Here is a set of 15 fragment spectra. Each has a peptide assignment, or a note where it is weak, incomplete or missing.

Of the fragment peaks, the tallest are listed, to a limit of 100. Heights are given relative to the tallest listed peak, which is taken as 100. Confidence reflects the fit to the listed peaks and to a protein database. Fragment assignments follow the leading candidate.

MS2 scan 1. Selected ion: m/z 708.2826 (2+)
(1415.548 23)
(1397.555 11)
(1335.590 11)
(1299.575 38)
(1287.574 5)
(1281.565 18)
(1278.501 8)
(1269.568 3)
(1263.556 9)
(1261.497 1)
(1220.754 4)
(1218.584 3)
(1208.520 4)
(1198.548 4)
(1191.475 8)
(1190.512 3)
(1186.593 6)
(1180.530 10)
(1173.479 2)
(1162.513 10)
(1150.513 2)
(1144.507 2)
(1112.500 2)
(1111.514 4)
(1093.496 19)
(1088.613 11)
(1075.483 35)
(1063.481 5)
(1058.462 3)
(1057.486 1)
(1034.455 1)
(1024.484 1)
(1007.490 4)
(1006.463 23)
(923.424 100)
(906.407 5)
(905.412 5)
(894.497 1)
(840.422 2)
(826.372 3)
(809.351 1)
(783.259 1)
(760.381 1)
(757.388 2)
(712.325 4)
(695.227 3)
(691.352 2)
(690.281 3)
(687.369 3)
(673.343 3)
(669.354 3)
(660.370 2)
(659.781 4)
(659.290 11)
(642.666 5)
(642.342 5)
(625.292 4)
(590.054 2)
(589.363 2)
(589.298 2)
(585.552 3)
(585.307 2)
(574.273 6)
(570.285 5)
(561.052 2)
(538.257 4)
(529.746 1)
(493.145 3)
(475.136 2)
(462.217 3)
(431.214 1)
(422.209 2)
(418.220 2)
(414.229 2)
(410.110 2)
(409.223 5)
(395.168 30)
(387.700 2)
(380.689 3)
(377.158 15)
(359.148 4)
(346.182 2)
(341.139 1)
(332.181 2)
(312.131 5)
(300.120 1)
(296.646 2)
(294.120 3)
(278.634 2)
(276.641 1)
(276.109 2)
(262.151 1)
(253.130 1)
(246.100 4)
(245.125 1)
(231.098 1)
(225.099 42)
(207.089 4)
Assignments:
923.424 y8
225.099 b2
395.168 b4-98
1006.463 y9-98
1093.496 y10-98
659.290 p-98^2
1180.530 y11-98
1278.501 y11
1191.475 y10
906.407 y8-18+i
905.412 y8-18
409.223 y3
312.131 b3
625.292 y5
207.089 b2-18
712.325 y6
826.372 y7
493.145 b4
294.120 b3-18
462.217 y8^2
475.136 b4-18
262.151 y2
809.351 y7-17
245.125 y2-17
Possible sequences:
- HSST(+79.97)PNSSEFSR - secure
Error: -0.6 ppm
Cleavages seen: 9 of 11
Protein match: Protein SREK1IP1 (SREK1IP1, Q8N9Q2)
Protein positions: 143-154

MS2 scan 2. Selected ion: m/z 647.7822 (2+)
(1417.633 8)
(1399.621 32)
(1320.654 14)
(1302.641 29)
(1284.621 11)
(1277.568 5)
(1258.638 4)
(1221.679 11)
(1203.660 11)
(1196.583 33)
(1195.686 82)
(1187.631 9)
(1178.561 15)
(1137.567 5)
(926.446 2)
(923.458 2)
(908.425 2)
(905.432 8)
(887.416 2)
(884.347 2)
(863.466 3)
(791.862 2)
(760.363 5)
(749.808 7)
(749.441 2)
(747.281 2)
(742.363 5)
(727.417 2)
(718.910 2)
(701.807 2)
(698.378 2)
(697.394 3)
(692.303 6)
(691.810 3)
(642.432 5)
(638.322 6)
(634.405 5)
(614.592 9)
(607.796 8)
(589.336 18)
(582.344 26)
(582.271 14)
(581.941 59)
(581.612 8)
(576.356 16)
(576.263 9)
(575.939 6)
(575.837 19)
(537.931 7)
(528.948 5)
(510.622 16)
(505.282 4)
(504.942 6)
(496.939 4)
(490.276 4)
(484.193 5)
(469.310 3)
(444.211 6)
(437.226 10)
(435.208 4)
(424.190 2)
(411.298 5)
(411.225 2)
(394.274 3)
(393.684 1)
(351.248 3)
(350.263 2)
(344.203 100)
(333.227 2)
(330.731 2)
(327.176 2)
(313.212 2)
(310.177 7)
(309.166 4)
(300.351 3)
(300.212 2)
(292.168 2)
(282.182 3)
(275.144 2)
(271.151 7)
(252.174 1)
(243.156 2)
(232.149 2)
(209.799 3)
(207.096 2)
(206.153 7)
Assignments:
437.226 b4-98
271.151 b2
310.177 y2
444.211 b8-98^2
760.363 y6
484.193 b8-18^2
926.446 y8-98
747.281 b6
411.225 y3
887.416 b8-98
292.168 y2-18
243.156 a2
884.347 b7
393.684 b7-98^2
Possible sequences:
- RNPS(+79.97)PDHTYK - probable
Error: -0.4 ppm
Cleavages seen: 5 of 9
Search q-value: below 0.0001
Protein match: U2 small nuclear ribonucleoprotein auxiliary factor 35 kDa subunit-related protein 1 (ZRSR2P1, Q15695)
Protein positions: 386-395

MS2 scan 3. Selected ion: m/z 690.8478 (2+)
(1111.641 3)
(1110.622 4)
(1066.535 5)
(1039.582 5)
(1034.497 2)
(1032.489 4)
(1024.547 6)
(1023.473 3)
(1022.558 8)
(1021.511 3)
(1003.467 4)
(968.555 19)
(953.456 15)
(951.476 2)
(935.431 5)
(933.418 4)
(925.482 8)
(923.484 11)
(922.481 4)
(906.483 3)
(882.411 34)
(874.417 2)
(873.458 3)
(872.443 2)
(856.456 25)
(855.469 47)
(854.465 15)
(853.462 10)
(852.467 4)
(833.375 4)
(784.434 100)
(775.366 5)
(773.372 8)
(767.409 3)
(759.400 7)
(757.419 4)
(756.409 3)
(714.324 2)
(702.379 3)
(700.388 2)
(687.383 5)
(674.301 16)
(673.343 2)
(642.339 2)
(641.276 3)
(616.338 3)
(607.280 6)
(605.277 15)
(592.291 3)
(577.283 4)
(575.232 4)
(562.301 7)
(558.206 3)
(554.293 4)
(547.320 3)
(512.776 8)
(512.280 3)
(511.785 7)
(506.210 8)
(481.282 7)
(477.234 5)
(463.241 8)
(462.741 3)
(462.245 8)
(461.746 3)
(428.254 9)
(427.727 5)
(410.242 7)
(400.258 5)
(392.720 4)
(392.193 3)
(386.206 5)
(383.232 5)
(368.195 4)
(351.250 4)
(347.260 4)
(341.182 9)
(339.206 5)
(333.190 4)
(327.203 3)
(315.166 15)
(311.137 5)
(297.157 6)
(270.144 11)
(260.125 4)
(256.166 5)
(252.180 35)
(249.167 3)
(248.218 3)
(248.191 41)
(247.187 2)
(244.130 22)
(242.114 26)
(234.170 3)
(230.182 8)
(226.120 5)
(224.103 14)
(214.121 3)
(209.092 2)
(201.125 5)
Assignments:
784.434 y8-98
855.469 y9-98
882.411 y8
242.114 TSA-18 internal
244.130 b3
968.555 y10-98
315.166 b4
953.456 y9
428.254 b5
410.242 b5-18
481.282 b6-18
297.157 b4-18
256.166 AAL internal
400.258 a5
687.383 y7-98
935.431 y9-18
226.120 b3-18
477.234 y9^2
1039.582 y11-98
1066.535 y10
392.720 y8-98^2
260.125 TSA internal
1110.622 y12-98
333.190 y3
547.320 y5
327.203 AAAL internal
616.338 y6-98
214.121 AAA internal
714.324 y6
Possible sequences:
- TAAALAPAS(+79.97)LTSAR - probable
- TAAALAPASLT(+79.97)SAR - outside chance
Error: +0.0 ppm
Cleavages seen: 7 of 13
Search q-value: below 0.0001
Protein match: Serine/arginine repetitive matrix protein 2 (SRRM2, Q9UQ35)
Protein positions: 2357-2370

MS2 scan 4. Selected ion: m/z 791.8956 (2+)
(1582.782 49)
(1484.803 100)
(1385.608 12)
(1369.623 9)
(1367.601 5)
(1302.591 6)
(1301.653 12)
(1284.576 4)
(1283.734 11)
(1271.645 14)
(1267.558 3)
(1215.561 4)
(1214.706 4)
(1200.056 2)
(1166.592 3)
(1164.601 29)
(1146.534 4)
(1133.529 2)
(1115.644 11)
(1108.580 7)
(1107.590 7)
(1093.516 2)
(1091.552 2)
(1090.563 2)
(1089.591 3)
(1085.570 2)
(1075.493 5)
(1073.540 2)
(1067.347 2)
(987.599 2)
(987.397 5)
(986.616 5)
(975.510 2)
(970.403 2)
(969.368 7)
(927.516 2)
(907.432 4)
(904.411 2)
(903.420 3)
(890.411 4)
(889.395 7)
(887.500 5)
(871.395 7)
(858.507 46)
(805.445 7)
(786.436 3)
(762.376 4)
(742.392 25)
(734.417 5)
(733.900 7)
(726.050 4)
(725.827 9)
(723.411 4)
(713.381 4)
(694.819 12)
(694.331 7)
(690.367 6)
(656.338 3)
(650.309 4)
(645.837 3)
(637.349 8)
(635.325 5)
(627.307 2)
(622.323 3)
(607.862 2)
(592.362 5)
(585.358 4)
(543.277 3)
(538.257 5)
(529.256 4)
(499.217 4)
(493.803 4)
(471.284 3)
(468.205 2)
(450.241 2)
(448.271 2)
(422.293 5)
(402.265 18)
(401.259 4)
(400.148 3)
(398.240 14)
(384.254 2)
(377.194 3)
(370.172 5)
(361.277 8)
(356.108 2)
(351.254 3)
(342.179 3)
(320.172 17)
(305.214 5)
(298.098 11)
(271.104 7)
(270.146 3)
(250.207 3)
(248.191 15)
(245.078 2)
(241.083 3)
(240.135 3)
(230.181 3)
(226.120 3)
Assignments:
1582.782 p
858.507 y8
1115.644 y10
1283.734 y12-18
271.104 b3-98
370.172 b4-98
499.217 b5-98
1214.706 y11
493.803 y9^2
627.307 b6-98
607.862 y11^2
Possible sequences:
- S(+79.97)NSVEKPVSSILSR - uncertain
- SNS(+79.97)VEKPVSSILSR - outside chance
Protein match: Ena/VASP-like protein (EVL, Q9UI08)
Protein positions: 329-342

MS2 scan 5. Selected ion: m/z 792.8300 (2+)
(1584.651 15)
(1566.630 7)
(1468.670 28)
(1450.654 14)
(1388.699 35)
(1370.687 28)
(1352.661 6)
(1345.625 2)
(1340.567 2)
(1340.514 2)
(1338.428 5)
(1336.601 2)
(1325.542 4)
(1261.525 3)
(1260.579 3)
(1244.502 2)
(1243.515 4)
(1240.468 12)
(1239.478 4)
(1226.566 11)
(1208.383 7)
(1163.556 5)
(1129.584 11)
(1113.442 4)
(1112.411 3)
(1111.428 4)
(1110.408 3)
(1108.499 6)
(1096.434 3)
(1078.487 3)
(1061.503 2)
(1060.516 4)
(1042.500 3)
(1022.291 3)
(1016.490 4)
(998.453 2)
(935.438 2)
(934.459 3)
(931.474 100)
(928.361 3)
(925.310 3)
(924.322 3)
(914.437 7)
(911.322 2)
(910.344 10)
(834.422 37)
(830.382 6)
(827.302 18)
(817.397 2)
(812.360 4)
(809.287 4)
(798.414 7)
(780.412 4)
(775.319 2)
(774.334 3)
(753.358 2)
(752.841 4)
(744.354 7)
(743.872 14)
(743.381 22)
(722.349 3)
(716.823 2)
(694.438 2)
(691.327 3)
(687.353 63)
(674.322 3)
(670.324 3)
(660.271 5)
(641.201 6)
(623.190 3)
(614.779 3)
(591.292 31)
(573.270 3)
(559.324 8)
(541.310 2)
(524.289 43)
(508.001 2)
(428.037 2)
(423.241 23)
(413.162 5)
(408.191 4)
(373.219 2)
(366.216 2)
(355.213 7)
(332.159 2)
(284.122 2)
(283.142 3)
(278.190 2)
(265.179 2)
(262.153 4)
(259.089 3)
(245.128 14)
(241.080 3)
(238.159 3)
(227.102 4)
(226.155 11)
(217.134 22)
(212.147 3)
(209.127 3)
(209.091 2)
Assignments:
591.292 y5
1584.651 p
226.155 b2
559.324 b5
355.213 b3-18
262.153 y2
1261.525 y11-98
209.127 b2-17
928.361 y8-98
373.219 b3
541.310 b5-18
Possible sequences:
- KPFSVSS(+79.97)T(+79.97)PTMSR - outside chance
- KPFSVS(+79.97)ST(+79.97)PTMSR - outside chance
- KPFSVS(+79.97)S(+79.97)TPTMSR - outside chance
Protein match: TATA element modulatory factor (TMF1, P82094)
Protein positions: 922-934

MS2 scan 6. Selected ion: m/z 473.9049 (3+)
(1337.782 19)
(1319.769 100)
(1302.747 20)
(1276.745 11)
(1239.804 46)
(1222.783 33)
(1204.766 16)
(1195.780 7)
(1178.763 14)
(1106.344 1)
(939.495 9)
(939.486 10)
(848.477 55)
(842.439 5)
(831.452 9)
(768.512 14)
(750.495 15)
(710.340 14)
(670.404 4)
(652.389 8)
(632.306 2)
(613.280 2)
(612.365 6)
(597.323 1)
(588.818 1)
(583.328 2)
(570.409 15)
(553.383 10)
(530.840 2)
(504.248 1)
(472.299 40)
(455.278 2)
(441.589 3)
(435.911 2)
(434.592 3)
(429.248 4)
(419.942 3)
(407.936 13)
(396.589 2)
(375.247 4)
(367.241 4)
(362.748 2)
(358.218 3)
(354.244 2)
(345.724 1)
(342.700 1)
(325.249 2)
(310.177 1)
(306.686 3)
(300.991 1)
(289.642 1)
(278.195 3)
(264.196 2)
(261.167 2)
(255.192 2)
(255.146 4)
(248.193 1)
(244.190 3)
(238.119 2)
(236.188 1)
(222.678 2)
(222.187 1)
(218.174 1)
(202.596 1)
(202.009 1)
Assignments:
939.486 y8
842.439 y7
255.146 b3-98
632.306 y5
597.323 y11-98^2
345.724 b7-98^2
504.248 y4
289.642 b5^2
Possible sequences:
- KS(+79.97)GKPPLQNNEK - probable
Error: +0.7 ppm
Cleavages seen: 4 of 11
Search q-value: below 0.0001
Protein match: ATP-binding cassette sub-family D member 3 (ABCD3, P28288)
Protein positions: 39-50

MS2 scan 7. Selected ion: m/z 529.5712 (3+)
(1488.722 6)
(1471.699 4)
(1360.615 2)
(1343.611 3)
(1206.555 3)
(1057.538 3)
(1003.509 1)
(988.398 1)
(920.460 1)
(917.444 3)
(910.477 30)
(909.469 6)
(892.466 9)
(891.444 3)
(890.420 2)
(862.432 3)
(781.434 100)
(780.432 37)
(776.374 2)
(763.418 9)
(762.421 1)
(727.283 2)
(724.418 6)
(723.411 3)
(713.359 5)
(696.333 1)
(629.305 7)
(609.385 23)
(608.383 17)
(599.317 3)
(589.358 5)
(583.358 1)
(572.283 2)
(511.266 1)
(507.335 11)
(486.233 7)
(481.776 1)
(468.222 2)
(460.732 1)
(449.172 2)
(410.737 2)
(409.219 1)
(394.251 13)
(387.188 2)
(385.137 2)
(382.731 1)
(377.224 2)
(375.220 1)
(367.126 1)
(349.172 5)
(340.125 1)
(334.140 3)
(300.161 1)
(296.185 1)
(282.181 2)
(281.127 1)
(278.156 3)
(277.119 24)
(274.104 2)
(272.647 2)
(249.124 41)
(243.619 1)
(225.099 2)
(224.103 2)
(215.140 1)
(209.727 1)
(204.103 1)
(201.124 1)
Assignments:
629.305 b7-98
486.233 y4
349.172 y3
713.359 y6
599.317 y5
917.444 y8
1206.555 y11-98
776.374 b8-98
727.283 b7
572.283 b6-98
890.420 b9-98
1360.615 y13-98
468.222 y4-18
409.219 b5-98
243.619 y4^2
1003.509 b10-98
988.398 b9
696.333 y6-17
300.161 y5^2
Possible sequences:
- KGPS(+79.97)GYGFNLHSDK - probable
Error: -0.5 ppm
Cleavages seen: 6 of 13
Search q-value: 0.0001
Protein match: Na(+)/H(+) exchange regulatory cofactor NHE-RF1 (NHERF1, O14745)
Protein positions: 159-172

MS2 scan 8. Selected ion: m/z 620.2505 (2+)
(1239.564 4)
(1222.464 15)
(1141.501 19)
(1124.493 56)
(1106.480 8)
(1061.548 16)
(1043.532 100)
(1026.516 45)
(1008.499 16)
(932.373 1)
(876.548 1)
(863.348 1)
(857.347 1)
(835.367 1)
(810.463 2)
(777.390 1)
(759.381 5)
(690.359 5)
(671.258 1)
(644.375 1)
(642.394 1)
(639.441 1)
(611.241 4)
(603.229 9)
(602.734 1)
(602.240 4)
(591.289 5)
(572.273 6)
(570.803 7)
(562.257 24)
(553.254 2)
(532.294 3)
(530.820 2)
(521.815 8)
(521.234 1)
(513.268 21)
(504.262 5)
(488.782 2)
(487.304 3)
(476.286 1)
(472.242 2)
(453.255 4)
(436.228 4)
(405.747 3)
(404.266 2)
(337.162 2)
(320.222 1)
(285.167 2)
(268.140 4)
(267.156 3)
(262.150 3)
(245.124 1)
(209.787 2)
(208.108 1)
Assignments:
591.289 y5-98
690.359 y6-98
504.262 y4-18
611.241 p-18^2
268.140 b2-17
453.255 b4-98
262.150 y2
267.156 b2-18
285.167 b2
245.124 y2-17
671.258 y5-18
857.347 y7-98
Possible sequences:
- QRS(+79.97)VS(+79.97)PYSR - favoured
- QRS(+79.97)VSPYS(+79.97)R - outside chance
Protein match: Cyclin-dependent kinase 12 (CDK12, Q9NYV4)
Protein positions: 299-307

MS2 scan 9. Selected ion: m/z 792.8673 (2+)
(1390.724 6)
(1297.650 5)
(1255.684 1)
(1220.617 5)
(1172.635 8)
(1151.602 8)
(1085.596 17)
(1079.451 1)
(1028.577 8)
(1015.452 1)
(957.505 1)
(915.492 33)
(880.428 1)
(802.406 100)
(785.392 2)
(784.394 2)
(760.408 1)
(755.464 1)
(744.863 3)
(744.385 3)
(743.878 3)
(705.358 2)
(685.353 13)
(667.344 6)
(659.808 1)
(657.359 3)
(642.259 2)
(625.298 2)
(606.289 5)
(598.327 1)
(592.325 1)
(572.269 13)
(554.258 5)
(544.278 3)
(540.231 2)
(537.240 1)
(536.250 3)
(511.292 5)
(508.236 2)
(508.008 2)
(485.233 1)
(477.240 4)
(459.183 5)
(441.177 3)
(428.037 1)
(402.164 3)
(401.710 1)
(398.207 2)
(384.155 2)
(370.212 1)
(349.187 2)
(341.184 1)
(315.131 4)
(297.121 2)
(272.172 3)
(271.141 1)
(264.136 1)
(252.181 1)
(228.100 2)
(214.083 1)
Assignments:
802.406 y7
915.492 y8
1085.596 y10
572.269 b7-98
685.353 b8-98
1028.577 y9
1172.635 y11
606.289 y5
459.183 b6-98
315.131 b4-98
477.240 y4
744.385 p-98^2+i
743.878 p-98^2
402.164 b5-98
785.392 y7-17
784.394 y7-18
349.187 y3
705.358 y6
214.083 b3-98
1255.684 y12-18
401.710 y7^2
Possible sequences:
- S(+79.97)SGTSGLLPVEQSSR - uncertain
- SS(+79.97)GTSGLLPVEQSSR - outside chance
- SSGT(+79.97)SGLLPVEQSSR - outside chance
Protein match: cGMP-inhibited 3',5'-cyclic phosphodiesterase 3B (PDE3B, Q13370)
Protein positions: 441-455

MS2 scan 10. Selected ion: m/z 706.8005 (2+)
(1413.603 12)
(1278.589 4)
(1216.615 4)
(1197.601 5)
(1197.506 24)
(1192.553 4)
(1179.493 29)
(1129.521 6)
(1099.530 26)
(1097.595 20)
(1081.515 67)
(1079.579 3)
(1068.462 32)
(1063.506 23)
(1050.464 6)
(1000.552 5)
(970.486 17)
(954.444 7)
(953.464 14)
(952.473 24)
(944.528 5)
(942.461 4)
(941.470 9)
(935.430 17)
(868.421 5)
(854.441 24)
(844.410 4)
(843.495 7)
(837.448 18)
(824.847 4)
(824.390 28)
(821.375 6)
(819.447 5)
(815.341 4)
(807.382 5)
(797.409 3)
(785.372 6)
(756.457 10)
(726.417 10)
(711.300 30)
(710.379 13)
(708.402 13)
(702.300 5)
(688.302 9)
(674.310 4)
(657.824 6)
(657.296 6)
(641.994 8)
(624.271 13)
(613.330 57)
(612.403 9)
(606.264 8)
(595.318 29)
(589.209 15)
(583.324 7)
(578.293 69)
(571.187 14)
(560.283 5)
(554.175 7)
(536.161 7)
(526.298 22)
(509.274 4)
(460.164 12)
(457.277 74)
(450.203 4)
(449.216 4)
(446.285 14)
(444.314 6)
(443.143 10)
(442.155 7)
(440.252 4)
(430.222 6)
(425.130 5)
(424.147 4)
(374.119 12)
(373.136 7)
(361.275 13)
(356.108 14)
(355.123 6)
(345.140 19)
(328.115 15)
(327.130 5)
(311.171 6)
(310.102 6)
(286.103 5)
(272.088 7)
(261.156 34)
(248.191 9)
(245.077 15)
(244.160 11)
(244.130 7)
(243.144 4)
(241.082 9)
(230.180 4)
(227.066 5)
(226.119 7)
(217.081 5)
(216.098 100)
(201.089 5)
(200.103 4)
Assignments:
216.098 b2
457.277 y4
613.330 y6-98
261.156 y2
1068.462 y9
711.300 y6
1179.493 y10-18
824.390 y7
1099.530 y10-98
1197.506 y10
526.298 y5-98
345.140 b3
935.430 y8-18
970.486 y9-98
245.077 ED internal
589.209 b5
328.115 b3-17
356.108 EDE-18 internal
624.271 y5
374.119 EDE internal
460.164 b4
726.417 y7-98
443.143 b4-17
606.264 y5-18
442.155 b4-18
244.130 y2-17
373.136 QED internal
355.123 QED-18 internal
1050.464 y9-18
311.171 PVN internal
227.066 ED-18 internal
702.300 b6
327.130 b3-18
217.081 ED-28 internal
243.144 y2-18
440.252 y4-17
Possible sequences:
- SQEDEISS(+79.97)PVNK - secure
Error: -0.3 ppm
Cleavages seen: 8 of 11
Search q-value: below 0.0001
Protein match: Telomere-associated protein RIF1 (RIF1, Q5UIP0)
Protein positions: 2189-2200

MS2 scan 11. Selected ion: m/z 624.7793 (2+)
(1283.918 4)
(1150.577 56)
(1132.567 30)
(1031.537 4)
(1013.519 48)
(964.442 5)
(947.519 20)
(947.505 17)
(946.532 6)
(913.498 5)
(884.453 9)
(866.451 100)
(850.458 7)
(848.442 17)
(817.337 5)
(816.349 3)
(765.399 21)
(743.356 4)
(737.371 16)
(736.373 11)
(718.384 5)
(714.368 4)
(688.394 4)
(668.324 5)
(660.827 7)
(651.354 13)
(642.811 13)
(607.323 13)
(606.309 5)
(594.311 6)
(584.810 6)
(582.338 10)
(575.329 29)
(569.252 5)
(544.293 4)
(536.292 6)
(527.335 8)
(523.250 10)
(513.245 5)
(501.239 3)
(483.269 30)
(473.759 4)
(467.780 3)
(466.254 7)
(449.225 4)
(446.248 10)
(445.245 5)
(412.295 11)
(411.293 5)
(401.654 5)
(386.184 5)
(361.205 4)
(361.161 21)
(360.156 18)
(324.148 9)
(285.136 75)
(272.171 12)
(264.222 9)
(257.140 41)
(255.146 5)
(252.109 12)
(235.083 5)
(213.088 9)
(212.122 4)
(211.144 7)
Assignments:
866.451 y8-98
285.136 b2
1013.519 y9-98
257.140 a2
483.269 y4
765.399 y7-98
651.354 y6-98
272.171 y2
582.338 y5
668.324 b6-98
386.184 b3
569.252 b5-98
255.146 y2-17
Possible sequences:
- HFTNS(+79.97)VPNPR - secure
Error: -0.6 ppm
Cleavages seen: 5 of 9
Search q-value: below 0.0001
Protein match: Charged multivesicular body protein 7 (CHMP7, Q8WUX9)
Protein positions: 406-415

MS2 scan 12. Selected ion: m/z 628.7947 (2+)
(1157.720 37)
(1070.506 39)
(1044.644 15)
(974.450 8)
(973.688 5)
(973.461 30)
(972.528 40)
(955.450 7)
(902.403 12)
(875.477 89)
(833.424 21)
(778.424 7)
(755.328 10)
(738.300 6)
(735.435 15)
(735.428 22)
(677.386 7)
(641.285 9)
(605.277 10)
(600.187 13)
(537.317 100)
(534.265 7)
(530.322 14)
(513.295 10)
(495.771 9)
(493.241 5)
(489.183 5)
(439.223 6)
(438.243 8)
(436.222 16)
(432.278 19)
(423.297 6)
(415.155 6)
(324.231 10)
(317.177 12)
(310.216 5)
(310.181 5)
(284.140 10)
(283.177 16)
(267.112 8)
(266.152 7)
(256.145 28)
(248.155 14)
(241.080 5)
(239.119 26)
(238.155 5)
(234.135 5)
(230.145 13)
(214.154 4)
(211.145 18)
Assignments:
537.317 y5
875.477 y9-98
972.528 y10-98
1070.506 y10
973.461 y9
256.145 a2
284.140 b2
438.243 y9-98^2
778.424 y8-98
677.386 y7-98
266.152 PPA internal
955.450 y9-18
Possible sequences:
- WPPTAS(+79.97)PPPAR - probable
- WPPT(+79.97)ASPPPAR - outside chance
Error: -0.2 ppm
Cleavages seen: 3 of 10
Protein match: Microtubule organization protein AKNA (AKNA, Q7Z591)
Protein positions: 1372-1382

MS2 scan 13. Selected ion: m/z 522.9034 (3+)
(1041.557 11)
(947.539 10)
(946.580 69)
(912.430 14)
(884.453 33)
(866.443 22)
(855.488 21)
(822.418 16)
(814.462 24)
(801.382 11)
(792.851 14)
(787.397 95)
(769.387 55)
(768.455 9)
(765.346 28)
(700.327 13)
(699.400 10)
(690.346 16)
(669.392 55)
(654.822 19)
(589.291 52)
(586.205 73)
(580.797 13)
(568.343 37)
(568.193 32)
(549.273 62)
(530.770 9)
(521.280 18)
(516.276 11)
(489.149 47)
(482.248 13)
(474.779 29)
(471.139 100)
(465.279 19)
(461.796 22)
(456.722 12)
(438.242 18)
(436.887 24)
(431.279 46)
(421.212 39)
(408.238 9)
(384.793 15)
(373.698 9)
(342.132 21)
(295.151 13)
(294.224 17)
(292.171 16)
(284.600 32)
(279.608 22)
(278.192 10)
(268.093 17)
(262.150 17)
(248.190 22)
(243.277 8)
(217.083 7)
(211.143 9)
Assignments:
471.139 b4-18
787.397 y7
586.205 b5
769.387 y7-18
589.291 y5
489.149 b4
884.453 y8
568.193 b5-18
284.600 b5-18^2
866.443 y8-18
342.132 b6^2
262.150 y2
690.346 y6
295.151 y5^2
482.248 y9-18^2
530.770 y10-18^2
217.083 ES internal
Possible sequences:
- HS(+79.97)PSPPPPTPTESR - probable
- HSPS(+79.97)PPPPTPTESR - outside chance
Error: +0.5 ppm
Cleavages seen: 7 of 13
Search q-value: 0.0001
Protein match: SWI/SNF complex subunit SMARCC1 (SMARCC1, Q92922)
Protein positions: 327-340

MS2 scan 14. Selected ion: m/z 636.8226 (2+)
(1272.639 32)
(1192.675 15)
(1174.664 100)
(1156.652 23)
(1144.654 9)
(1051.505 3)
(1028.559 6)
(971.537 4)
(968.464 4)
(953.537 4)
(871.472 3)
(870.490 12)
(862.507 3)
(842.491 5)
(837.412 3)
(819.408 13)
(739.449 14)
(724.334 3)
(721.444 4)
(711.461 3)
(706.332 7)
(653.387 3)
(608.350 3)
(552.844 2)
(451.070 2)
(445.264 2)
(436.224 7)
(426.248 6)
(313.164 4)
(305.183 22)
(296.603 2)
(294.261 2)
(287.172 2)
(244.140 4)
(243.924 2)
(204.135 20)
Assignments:
1272.639 p
305.183 y3
204.135 y2
739.449 b7-98
819.408 b7-18
870.490 b8-98
706.332 b6-18
436.224 y4
1028.559 b10-98
426.248 b4-98
971.537 b9-98
968.464 b8
244.140 b2
313.164 b3-98
862.507 y8
837.412 b7
724.334 b6
1051.505 b9-18
287.172 y3-18
Possible sequences:
- RSS(+79.97)LLSLMTGK - probable
- RS(+79.97)SLLSLMTGK - outside chance
Error: -0.2 ppm
Cleavages seen: 6 of 10
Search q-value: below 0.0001
Protein match: Rab11 family-interacting protein 1 (RAB11FIP1, Q6WKZ4)
Protein positions: 433-443

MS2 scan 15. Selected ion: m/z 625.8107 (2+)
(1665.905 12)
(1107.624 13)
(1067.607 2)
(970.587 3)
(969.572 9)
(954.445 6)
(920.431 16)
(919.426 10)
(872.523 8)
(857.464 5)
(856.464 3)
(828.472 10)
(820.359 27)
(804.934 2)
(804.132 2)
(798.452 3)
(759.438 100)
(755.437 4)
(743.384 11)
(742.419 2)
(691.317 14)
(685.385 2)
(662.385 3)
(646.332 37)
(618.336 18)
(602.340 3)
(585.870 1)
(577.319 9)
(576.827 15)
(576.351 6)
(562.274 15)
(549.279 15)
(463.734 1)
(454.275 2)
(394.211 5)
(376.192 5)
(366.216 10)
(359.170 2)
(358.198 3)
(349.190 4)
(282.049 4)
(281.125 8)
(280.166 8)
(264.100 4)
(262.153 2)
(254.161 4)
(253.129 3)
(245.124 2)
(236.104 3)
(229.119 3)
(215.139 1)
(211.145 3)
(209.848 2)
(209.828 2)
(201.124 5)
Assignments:
759.438 y7
576.827 p-98^2
969.572 y9
872.523 y8
281.125 b3-98
394.211 b4-98
282.049 b2
662.385 y6
262.153 y2
245.124 y2-17
Possible sequences:
- NS(+79.97)PLPSSIISR - secure
Error: +0.1 ppm
Cleavages seen: 5 of 10
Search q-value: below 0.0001
Protein match: Fanconi anemia group J protein (BRIP1, Q9BX63)
Protein positions: 955-965

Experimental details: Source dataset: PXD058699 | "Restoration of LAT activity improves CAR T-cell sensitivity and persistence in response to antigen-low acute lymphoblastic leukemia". organism=Homo sapiens. SDS/TCEP lysis, SP3 digestion with Lys-C/trypsin, TiO2 then Fe-NTA phosphopeptide enrichment, high-pH C18 fractionation into 12 concatenated fractions; SILAC (light/medium/heavy) analysed on Q Exactive HF-X. Peptides were produced with trypsin as the protease. Instrument | Q Exactive HF-X. Fragments with a clear isotope pattern were recalculated as singly charged ions.